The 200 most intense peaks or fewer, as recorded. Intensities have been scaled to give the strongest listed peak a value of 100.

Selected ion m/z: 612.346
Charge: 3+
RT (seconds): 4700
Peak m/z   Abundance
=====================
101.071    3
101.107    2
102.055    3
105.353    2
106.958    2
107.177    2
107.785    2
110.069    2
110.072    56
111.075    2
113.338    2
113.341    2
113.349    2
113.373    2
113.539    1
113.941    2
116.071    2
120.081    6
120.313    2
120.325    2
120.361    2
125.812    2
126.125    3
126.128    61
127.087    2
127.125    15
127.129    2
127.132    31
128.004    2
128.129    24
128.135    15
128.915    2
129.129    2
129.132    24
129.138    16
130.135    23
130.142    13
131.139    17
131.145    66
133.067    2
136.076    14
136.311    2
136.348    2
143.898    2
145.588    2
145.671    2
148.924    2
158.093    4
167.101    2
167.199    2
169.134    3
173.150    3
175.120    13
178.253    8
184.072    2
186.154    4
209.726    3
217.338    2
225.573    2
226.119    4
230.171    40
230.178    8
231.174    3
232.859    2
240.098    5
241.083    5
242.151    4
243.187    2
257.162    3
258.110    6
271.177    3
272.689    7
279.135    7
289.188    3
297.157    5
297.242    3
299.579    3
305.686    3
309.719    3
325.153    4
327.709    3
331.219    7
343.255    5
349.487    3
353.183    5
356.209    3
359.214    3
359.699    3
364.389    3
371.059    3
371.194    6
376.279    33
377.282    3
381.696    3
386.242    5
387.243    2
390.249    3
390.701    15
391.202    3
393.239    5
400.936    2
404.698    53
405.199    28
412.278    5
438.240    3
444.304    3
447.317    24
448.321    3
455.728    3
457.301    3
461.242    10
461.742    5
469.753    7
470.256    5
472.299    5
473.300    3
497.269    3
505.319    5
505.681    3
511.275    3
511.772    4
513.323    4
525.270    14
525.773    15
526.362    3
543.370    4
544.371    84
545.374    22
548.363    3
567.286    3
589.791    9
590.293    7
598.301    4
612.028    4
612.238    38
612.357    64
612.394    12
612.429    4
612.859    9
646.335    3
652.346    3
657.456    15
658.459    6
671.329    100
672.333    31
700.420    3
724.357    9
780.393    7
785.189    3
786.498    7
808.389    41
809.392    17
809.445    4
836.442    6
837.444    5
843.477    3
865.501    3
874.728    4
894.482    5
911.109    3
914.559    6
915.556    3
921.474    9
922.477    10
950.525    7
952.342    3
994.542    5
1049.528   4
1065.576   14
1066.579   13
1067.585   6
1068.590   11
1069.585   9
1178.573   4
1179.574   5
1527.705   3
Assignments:
- 376.279: y1+ +K[+229.1629]
- 447.317: y2+ +A
- 544.371: y3+ +P
- 272.689: y3++
- 657.456: y4+ +L
- 786.498: y5+ +E
- 914.559: y6+ +Q
- 393.239: b1+ +[+229.1629]-Y
- 671.329: b3+ +YD
- 808.389: b4+ +H
- 404.698: b4++
- 921.474: b5+ +L
- 461.242: b5++
- 1049.528: b6+ +Q
- 525.270: b6++
- 1178.573: b7+ +E
- 589.791: b7++
- 646.335: b8++ +L
- 526.362: y3-H2O+
- 505.319: y7-H2O++
- 780.393: a4+
- 240.098: int(QE-H2O)
- 242.151: int(LQ)
- 258.110: int(QE)
- 353.183: int(LQE-H2O)
- 371.194: int(LQE)
- 101.071: imm. Q
- 102.055: imm. E
- 110.072: imm. H
- 136.076: imm. Y
- 230.171: intact tag
- 126.125: tag reporter
- 126.128: tag reporter
- 127.125: tag reporter
- 127.129: tag reporter
- 127.132: tag reporter
- 128.129: tag reporter
- 128.135: tag reporter
- 129.129: tag reporter
- 129.132: tag reporter
- 129.138: tag reporter
- 130.135: tag reporter
- 130.142: tag reporter
- 131.139: tag reporter
- 131.145: tag reporter
- 111.075: imm. H isotope
- 231.174: intact tag isotope
- 377.282: y1+ isotope
- 405.199: b4++ isotope
- 448.321: y2+ isotope
- 461.742: b5++ isotope
- 525.773: b6++ isotope
- 545.374: y3+ isotope
- 590.293: b7++ isotope
- 658.459: y4+ isotope
- 672.333: b3+ isotope
- 809.392: b4+ isotope
- 915.556: y6+ isotope
- 922.477: b5+ isotope
- 1179.574: b7+ isotope
Possible peptides:
1. [+229.1629]-YYDHLQELPAK[+229.1629] [very strong]
Formula: C80[13C]8H133N17[15N]2O23
Calculated monoisotopic mass: 1834.0031 Da
Intensity explained: 66%
Backbone bonds with an ion: 9 of 10
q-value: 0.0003
Protein match: Uroporphyrinogen decarboxylase (URO-D) domain-containing protein (Dhaf_0721, B8FVZ9)
Protein positions: 290-300
Species: Desulfitobacterium hafniense
Precursor neutral mass: 1834.016 Da
Order taken from the database: Y2-D3

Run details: Source species: Desulfitobacterium hafniense DCB-2. Conditions of this sample: strain: DCB-2; material: cells; extract: OFF-Gel peptide fraction; fraction: 03. Protease used: trypsin. Mass spectrometer Orbitrap Fusion Lumos, fragmentation HCD.